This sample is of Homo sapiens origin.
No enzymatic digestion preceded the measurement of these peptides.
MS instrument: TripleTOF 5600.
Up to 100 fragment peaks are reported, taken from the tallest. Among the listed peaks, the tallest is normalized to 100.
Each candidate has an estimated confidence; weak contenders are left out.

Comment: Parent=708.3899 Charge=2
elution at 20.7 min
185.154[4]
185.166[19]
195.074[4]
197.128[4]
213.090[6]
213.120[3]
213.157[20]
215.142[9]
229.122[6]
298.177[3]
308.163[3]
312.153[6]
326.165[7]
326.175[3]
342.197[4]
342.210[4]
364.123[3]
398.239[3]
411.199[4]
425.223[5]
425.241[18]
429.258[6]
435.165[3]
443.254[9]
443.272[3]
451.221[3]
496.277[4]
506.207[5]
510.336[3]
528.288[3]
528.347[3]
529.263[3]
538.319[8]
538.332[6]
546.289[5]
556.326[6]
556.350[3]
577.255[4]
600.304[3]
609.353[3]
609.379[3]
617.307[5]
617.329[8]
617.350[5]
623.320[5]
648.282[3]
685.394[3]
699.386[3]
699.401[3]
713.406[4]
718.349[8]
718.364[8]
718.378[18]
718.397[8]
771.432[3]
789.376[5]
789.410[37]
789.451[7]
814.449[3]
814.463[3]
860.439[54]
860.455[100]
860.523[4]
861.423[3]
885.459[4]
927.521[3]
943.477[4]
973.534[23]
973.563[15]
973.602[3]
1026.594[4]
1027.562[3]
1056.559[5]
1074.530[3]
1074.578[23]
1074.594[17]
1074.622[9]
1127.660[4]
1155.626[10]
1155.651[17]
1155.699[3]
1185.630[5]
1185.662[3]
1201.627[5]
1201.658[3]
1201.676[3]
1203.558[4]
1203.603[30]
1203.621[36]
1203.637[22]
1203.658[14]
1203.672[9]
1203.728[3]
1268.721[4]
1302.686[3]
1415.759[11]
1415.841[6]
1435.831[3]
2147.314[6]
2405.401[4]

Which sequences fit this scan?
{"LVETIAATAREIE": 0.99}

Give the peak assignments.
y4+ 546.289
y5+ 617.329
y6+ 718.378
y7+ 789.410
y8+ 860.455
y9+ 973.534
y10+ 1074.578
y11+ 1203.621
y12+ 1302.686
b2+ 213.157
b3+ 342.197
b4+ 443.254
b5+ 556.326
b10+ 1026.594
b11+ 1155.626
b12+ 1268.721
y4-H2O+ 528.288
y4-NH3+ 529.263
y5-NH3+ 600.304
y10-H2O+ 1056.559
y11-H2O+ 1185.630
b4-H2O+ 425.241
b5-H2O+ 538.319
b6-H2O+ 609.353
a2+ 185.166
p-H2O++ 699.386